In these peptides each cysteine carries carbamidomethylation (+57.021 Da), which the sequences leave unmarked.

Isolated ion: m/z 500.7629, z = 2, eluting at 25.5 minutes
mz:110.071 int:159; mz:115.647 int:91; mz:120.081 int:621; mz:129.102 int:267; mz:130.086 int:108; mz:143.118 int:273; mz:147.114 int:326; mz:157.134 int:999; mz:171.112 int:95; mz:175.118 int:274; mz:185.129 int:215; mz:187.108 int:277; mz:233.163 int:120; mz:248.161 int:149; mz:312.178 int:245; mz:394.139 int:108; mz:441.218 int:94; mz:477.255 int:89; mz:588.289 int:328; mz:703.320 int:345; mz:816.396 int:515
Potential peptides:
#1 AILDFEHR (very strong)
Modified residues: none
Calculated mass: 999.5138 Da
Precursor mass error: -2.5 ppm
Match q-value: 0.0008
Marked peaks: [(110.071, "immonium H"), (120.081, "immonium F"), (157.134, "a2+"), (175.118, "y1+"), (185.129, "b2+"), (312.178, "y2+"), (441.218, "y3+"), (588.289, "y4+"), (703.320, "y5+"), (816.396, "y6+")]

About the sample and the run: Enzymatic digestion was performed using trypsin. MS2 spectra: HCD, acquired on Orbitrap Exploris 240.